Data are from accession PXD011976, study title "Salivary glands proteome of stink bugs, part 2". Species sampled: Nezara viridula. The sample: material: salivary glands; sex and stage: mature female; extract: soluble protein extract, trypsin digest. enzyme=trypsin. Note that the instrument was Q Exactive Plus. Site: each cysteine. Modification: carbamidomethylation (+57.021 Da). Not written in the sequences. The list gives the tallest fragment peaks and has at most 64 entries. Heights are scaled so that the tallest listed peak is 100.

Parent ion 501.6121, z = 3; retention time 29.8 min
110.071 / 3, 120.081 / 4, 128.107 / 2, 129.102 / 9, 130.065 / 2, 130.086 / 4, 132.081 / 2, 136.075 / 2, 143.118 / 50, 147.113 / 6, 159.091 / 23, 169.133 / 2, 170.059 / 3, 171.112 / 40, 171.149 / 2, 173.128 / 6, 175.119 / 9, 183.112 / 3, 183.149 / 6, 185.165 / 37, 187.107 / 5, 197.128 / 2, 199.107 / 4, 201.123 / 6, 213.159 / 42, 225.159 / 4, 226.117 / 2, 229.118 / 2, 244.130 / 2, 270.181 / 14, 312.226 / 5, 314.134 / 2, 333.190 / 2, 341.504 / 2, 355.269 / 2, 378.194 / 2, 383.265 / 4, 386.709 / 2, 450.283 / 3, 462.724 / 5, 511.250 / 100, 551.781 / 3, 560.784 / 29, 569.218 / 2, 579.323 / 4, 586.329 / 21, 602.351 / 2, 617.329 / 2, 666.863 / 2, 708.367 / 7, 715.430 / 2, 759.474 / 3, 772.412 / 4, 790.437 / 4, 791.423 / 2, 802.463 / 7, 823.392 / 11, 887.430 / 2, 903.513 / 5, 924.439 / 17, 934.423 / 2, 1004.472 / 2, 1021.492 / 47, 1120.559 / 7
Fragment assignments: 175.119 (y1) | 450.283 (y3) | 579.323 (y4) | 708.367 (y5) | 823.392 (y6) | 924.439 (y7) | 462.724 (y7^2) | 1021.492 (y8) | 511.250 (y8^2) | 1120.559 (y9) | 560.784 (y9^2) | 617.329 (y10^2) | 666.863 (y11^2) | 171.112 (b2) | 270.181 (b3) | 383.265 (b4) | 1004.472 (y8-NH3) | 551.781 (y9-H2O^2) | 143.118 (a2) | 355.269 (a4) | 169.133 (int. VP-CO) | 185.165 (int. VI-CO) | 197.128 (int. VP) | 199.107 (int. PT) | 213.159 (int. VI) | 312.226 (int. VVI) | 314.134 (int. PTD) | 120.081 (immonium F)
ID: AVVIVPTDEEFKR
Estimated confidence: almost certain, 99%
PTMs: none; Formula: C68H111N17O21; Calculated mass: 1501.8140 Da; Precursor error: +0.3 ppm; Matched intensity: 74%; From protein: Uncharacterized protein (NEZAVI_LOCUS235, A0A9P0GWJ9); Protein positions: 573-585; Taxon: Nezara viridula; Measured neutral mass: 1501.814 Da; Stretches of unproven order: A1-V2, F11-K12